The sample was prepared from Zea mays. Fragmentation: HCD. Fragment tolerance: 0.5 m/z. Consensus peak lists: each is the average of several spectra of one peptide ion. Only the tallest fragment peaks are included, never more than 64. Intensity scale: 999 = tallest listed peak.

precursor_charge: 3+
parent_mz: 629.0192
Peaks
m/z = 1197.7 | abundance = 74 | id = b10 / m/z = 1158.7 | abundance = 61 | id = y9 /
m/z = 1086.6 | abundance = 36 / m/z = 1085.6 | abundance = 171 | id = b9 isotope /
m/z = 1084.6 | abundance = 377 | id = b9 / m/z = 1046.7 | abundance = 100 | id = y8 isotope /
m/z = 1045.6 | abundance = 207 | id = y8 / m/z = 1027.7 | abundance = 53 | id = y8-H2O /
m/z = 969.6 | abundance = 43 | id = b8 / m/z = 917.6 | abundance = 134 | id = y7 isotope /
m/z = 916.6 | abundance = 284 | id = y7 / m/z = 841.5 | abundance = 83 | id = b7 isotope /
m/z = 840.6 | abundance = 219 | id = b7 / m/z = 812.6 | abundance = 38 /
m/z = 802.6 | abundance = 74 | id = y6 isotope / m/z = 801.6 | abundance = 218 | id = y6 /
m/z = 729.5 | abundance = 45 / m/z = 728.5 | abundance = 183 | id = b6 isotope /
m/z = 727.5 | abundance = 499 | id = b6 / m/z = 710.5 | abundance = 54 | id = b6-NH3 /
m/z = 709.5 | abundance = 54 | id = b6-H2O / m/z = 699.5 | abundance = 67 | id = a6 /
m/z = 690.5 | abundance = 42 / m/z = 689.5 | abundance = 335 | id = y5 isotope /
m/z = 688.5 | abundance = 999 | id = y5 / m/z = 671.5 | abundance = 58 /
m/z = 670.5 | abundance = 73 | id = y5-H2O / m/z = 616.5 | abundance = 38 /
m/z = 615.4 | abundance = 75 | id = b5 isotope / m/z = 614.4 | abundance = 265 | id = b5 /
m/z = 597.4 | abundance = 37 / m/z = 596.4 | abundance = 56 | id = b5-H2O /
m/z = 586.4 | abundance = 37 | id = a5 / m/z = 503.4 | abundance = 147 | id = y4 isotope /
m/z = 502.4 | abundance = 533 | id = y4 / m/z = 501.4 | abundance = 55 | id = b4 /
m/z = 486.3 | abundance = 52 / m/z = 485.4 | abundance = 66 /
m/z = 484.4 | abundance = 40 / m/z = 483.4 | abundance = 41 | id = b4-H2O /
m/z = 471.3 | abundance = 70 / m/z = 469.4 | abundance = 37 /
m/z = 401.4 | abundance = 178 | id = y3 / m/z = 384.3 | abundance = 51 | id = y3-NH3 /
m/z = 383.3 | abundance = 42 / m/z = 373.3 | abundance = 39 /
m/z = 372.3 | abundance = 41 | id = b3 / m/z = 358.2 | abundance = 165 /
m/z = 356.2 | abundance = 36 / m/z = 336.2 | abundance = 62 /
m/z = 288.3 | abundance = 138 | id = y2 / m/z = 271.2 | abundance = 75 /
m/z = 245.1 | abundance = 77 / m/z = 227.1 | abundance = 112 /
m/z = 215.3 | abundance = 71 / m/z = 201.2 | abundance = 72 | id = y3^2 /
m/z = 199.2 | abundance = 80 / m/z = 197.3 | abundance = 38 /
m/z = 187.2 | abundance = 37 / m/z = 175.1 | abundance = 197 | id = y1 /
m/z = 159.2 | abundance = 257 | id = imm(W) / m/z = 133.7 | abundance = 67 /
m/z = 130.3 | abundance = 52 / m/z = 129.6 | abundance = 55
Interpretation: KQDELLLEDIWTLLR (prob. 99%)
Modifications: none
Formula: C86H141N21O26
Monoisotopic mass: 1884.0357 Da
Cleavages seen: 12 of 14
Order not shown by the fragments: K1-D3